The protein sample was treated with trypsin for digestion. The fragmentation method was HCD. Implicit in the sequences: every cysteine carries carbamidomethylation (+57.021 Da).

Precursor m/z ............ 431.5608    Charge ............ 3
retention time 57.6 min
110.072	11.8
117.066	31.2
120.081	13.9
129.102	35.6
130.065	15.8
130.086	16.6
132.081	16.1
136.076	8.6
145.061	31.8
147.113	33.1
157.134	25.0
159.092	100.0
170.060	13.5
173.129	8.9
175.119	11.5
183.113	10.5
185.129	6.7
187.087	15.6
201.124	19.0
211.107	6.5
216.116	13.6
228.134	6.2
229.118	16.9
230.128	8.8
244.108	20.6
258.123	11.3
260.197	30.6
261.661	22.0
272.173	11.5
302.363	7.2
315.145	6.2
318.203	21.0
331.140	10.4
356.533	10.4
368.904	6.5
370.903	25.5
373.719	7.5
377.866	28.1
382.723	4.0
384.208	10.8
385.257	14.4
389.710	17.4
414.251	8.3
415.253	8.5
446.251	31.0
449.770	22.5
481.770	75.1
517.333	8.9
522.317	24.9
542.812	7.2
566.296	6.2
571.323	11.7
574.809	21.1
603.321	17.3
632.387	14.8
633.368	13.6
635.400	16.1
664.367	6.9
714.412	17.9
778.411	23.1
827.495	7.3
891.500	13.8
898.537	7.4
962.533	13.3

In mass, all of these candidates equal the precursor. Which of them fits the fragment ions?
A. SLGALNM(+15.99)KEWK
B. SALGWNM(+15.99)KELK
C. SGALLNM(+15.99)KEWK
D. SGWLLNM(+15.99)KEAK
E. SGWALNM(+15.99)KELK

Selected: E, SGWALNM(+15.99)KELK.

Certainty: 0.99
Annotated peaks:
117.066	a2+
129.102	y1-H2O+
130.086	y1-NH3+
145.061	b2+
147.113	y1+
157.134	internal-AL-CO
159.092	imm W
185.129	internal-AL
228.134	internal-LN
230.128	internal-WA-CO
244.108	internal-GW
258.123	internal-WA
260.197	y2+
315.145	internal-GWA
331.140	b3+
389.710	y6++
414.251	y7-CH4SO++
446.251	y7++
449.770	y8-CH4SO++
481.770	y8++
517.333	y4+
542.812	y9-CH4SO++
566.296	y9-NH3++
571.323	y10-CH4SO++
574.809	y9++
603.321	y10++
664.367	y5+
714.412	y6-CH4SO+
778.411	y6+
827.495	y7-CH4SO+
891.500	y7+
898.537	y8-CH4SO+
962.533	y8+